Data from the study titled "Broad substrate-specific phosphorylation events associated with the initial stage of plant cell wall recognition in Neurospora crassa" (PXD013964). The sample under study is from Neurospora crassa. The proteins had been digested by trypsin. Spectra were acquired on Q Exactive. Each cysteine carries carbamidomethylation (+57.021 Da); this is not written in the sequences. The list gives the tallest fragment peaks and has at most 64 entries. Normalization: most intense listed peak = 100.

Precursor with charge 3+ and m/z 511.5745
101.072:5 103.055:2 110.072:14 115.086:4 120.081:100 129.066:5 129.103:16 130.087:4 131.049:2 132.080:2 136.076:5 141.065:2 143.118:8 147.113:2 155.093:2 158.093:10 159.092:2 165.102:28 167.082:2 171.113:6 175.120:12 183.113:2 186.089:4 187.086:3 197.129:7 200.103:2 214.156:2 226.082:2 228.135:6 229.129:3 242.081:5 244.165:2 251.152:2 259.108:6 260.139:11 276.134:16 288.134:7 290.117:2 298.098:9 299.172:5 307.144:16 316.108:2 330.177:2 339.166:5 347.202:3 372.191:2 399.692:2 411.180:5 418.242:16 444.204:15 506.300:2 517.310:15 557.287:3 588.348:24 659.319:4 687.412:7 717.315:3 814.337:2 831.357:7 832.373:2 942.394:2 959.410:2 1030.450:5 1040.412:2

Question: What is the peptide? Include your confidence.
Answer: FQINAQNCIHCK
Est. probability: 99%

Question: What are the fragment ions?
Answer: 147.113 is y(1), 307.144 is y(2), 444.204 is y(3), 557.287 is y(4), 717.315 is y(5), 831.357 is y(6), 959.410 is y(7), 1030.450 is y(8), 276.134 is b(2), 129.103 is y(1)-18, 130.087 is y(1)-17, 290.117 is y(2)-17, 814.337 is y(6)-17, 942.394 is y(7)-17, 259.108 is b(2)-17, 372.191 is b(3)-17, 158.093 is internal-NA-28, 186.089 is internal-NA, 200.103 is internal-AQ, 228.135 is internal-IN, 251.152 is internal-IH, 298.098 is internal-HC, 299.172 is internal-INA, 411.180 is internal-CIH, 101.072 is imm Q, 110.072 is imm H, 120.081 is imm F